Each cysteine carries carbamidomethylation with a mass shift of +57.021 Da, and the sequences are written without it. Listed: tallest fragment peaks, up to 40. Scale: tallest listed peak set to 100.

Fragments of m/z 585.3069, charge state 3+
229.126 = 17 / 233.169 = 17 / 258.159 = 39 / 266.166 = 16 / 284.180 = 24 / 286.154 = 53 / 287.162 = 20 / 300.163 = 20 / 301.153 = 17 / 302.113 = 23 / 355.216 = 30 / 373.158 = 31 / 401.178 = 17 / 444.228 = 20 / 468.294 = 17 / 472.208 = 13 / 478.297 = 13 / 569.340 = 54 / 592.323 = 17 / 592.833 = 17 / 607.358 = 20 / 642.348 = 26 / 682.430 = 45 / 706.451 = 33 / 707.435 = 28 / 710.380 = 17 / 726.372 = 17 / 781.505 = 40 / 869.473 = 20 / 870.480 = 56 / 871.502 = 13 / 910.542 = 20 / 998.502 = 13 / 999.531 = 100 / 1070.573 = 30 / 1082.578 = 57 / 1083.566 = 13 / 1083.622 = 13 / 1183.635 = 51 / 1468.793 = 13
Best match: VWDAVTGDEVLTLAHK
Match probability: 99%
Alternatives: none close
PTMs: none | Formula: C79H124N20O25 | Monoisotopic mass: 1752.9046 Da | Precursor error: -3.3 ppm | Backbone bonds with an ion: 10 of 15 | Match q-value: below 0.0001 | Species: Oncorhynchus mykiss
Identified fragments: [(355.22, "y3"), (468.29, "y4"), (569.34, "y5"), (682.43, "y6"), (781.51, "y7"), (910.54, "y8"), (1082.58, "y10"), (1183.64, "y11"), (592.32, "y11++"), (1468.79, "y14"), (286.15, "b2"), (401.18, "b3"), (726.37, "y14-NH3++"), (258.16, "a2"), (302.11, "internal WD")]

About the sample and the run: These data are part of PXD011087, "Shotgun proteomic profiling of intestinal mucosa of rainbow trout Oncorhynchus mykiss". The material is from Oncorhynchus mykiss. Experimental condition: material: posterior intestinal mucosa; treatment: Yersinia ruckeri biotype 2 (A7959-11) bath exposure; time: 3 days post exposure; extract: FASP tryptic digest. Protein cleavage by trypsin. The instrument in this experiment was TripleTOF 5600.